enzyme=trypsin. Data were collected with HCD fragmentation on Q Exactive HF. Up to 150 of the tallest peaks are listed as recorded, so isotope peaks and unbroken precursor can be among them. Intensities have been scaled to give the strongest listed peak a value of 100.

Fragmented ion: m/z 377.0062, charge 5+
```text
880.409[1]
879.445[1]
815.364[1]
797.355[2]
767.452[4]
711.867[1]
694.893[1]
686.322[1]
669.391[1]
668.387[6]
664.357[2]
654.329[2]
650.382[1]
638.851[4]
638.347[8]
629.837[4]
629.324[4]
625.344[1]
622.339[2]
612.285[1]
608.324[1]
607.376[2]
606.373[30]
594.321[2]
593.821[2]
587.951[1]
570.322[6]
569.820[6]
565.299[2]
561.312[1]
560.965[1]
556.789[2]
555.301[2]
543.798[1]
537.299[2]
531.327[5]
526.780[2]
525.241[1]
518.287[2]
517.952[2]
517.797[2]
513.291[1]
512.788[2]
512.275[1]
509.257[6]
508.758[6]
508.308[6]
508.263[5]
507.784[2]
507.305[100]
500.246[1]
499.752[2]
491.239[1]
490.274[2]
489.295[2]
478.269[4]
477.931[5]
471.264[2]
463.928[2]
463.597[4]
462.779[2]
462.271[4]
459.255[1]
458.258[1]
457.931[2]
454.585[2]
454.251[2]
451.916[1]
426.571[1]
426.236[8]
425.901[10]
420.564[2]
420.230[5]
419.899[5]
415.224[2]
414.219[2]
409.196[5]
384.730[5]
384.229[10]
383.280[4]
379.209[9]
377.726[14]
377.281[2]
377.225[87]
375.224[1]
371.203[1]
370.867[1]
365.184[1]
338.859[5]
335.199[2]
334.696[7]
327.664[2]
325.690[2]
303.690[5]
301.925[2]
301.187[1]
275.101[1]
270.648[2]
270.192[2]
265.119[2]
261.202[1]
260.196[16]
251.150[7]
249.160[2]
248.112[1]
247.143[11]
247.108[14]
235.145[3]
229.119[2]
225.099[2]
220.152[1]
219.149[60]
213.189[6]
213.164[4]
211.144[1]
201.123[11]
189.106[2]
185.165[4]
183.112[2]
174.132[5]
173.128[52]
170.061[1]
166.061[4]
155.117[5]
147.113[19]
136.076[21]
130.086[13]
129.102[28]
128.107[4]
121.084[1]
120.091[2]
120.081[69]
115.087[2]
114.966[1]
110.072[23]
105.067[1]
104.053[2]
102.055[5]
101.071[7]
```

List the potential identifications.
1) TVEYLHSQGVVHRDLK, 99%

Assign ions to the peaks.
101.071 → imm(Q)
102.055 → imm(E)
110.072 → imm(H)
129.102 → y(1)-H2O
130.086 → y(1)-NH3
136.076 → imm(Y)
147.113 → y(1)
173.128 → a(2)
174.132 → a(2)+i
183.112 → b(2)-H2O
201.123 → b(2)
260.196 → y(2)
261.202 → y(2)+i
325.690 → y(5)-H2O²⁺
334.696 → y(5)²⁺
335.199 → y(5)²⁺+i
375.224 → y(3)
384.229 → y(6)²⁺
384.730 → y(6)²⁺+i
409.196 → internal-HRD
425.901 → y(11)³⁺
426.236 → y(11)³⁺+i
426.571 → y(11)³⁺+2i
462.271 → y(8)²⁺
463.597 → y(12)³⁺
463.928 → y(12)³⁺+i
508.263 → internal-VHRD
517.952 → y(13)³⁺
518.287 → y(13)³⁺+i
531.327 → y(4)
560.965 → y(14)³⁺
561.312 → y(10)-NH3²⁺
569.820 → y(10)²⁺
570.322 → y(10)²⁺+i
629.837 → y(11)-NH3²⁺
638.347 → y(11)²⁺
638.851 → y(11)²⁺+i
668.387 → y(5)
669.391 → y(5)+i
694.893 → y(12)²⁺
767.452 → y(6)

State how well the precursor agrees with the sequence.
The m/z should be 377.0054 in theory, so the error is +2.2 ppm.

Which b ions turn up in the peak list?
b2.

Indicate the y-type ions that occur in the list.
y1, y2, y3, y4, y5, y6, y8, y10, y11, y12, y13 and y14.